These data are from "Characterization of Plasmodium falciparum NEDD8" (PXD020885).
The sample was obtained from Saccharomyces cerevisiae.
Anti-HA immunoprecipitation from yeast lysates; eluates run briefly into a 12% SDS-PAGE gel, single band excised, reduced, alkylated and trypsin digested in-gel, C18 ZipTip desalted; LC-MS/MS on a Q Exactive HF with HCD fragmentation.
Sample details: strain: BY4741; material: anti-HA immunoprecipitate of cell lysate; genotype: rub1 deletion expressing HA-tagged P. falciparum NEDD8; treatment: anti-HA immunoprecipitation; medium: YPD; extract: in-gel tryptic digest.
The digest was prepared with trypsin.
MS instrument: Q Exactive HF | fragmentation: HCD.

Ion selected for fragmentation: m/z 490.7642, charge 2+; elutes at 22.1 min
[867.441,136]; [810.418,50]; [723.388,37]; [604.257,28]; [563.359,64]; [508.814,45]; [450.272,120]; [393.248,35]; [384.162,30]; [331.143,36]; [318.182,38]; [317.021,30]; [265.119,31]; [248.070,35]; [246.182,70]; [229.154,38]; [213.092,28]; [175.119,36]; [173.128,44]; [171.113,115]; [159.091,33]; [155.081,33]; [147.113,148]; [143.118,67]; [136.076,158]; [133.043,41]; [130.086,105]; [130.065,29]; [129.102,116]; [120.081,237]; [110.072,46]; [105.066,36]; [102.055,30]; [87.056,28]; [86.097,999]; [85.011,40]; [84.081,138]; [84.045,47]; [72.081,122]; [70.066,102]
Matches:
#1 LGSC(cam)LGFVK [99%]
Mods: carbamidomethylation on C4 | Theoretical neutral mass: 979.5161 Da | Error: -2.3 ppm | Share of listed intensity explained: 76% | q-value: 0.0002 | Observed mass: 979.514 Da | Stretches of unproven order: none
Interpreted peaks: 86.097 (imm. L/I); 120.081 (imm. F); 147.113 (y1); 84.081 (imm. K-NH3); 867.441 (y8); 72.081 (imm. V); 450.272 (y4); 129.102 (y1-H2O); 171.113 (b2); 130.086 (y1-NH3); 246.182 (y2); 143.118 (a2); 563.359 (y5); 810.418 (y7); 133.043 (imm. C(cam)); 318.182 (LGF internal); 229.154 (y2-NH3); 723.388 (y6); 331.143 (C(cam)LG internal); 248.070 (SC(cam) internal); 393.248 (y3)